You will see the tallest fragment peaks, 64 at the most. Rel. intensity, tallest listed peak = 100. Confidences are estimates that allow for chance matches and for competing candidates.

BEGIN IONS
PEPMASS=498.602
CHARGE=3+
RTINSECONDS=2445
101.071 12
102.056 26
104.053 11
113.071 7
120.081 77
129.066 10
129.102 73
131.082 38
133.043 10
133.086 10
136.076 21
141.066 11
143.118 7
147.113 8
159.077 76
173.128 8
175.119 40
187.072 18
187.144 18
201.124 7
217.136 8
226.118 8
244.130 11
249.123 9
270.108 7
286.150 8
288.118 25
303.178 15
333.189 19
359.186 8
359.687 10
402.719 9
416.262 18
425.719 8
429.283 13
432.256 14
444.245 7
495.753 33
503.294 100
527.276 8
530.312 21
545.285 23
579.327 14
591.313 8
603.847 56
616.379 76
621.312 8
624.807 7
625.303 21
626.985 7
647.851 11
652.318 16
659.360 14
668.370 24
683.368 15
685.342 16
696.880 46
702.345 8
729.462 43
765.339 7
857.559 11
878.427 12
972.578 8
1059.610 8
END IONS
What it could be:
1. TGEFSDKLLSLQR (near certain)
Modifications: none | Intensity explained: 64% | Bonds covered: 12 of 12 | Protein's organism: Homo sapiens | Precursor neutral mass: 1492.784 Da
Peak identities: y4 at 503.294, imm(F) at 120.081, y5 at 616.379, b2 at 159.077, y10²⁺ at 603.847, y12²⁺ at 696.880, y6 at 729.462, y1 at 175.119, a2 at 131.082, imm(E) at 102.056, b3 at 288.118, y11²⁺ at 668.370, y9²⁺ at 530.312, int. GE at 187.072, y3 at 416.262, y2 at 303.178, y11-H2O²⁺ at 659.360, y7²⁺ at 429.283, b8 at 878.427, imm(Q) at 101.071, b2-H2O at 141.066, y7 at 857.559, int. DK at 244.130, y8 at 972.578, y2-NH3 at 286.150, int. LS-CO at 173.128, y9 at 1059.610, int. SDKL at 444.245, b3-H2O at 270.108, int. LS at 201.124, b7 at 765.339

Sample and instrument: Organism of origin: Homo sapiens. Sample details: strain: HEK293T; medium: DMEM with 10% fetal calf serum and 2 mM glutamine; method: Q Exactive, HCD, label-free. The peptides come from proteins digested with trypsin. Fragmentation method: HCD.